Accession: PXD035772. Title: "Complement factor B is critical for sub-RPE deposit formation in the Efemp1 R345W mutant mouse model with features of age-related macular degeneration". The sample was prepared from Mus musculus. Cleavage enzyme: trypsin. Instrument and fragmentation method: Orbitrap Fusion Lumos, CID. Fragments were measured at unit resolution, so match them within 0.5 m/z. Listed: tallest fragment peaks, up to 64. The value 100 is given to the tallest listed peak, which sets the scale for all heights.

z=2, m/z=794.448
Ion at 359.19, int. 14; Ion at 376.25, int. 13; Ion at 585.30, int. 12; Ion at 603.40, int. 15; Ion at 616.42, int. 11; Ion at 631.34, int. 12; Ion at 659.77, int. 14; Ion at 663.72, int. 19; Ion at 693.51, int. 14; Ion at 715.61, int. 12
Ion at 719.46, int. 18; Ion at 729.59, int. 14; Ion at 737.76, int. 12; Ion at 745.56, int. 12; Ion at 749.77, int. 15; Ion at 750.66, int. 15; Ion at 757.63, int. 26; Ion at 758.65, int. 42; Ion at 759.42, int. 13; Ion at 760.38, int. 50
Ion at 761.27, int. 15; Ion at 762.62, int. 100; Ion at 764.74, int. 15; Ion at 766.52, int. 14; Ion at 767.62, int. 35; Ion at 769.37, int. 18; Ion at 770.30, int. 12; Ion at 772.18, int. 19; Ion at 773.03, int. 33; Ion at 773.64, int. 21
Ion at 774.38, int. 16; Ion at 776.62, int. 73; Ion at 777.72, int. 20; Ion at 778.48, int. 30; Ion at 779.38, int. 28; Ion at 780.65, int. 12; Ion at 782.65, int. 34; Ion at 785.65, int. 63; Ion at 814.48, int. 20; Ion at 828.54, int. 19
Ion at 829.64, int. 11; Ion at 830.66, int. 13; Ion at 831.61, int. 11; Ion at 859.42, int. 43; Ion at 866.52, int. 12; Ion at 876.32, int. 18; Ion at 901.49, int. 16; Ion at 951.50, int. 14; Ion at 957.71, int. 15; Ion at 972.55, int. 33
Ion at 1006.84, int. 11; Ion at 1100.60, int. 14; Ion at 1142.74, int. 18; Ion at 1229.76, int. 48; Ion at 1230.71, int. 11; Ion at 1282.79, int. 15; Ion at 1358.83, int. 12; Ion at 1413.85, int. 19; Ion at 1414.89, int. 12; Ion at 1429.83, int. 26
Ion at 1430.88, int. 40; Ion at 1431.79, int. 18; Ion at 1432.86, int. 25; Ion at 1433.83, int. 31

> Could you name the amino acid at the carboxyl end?
Arginine (R).

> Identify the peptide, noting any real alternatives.
(+229.16)-ESGQEVLQSLIR
Probability: 99%

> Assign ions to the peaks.
y5 616.42 | y6 729.59 | y7 828.54 | y8 957.71 | y10 1142.74 | y11 1229.76 | b1 359.19 | b4 631.34 | b5 760.38 | b6 859.42 | b7 972.55 | b8 1100.60 | b11 1413.85 | b10-H2O 1282.79 | a4 603.40 | parent-H2O++ 785.65 | b5 isotope 761.27 | y7 isotope 829.64 | y11 isotope 1230.71 | b11 isotope 1414.89

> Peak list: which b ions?
b1, b4, b5, b6, b7, b8 and b11.

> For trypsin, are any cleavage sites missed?
Missed cleavages: none.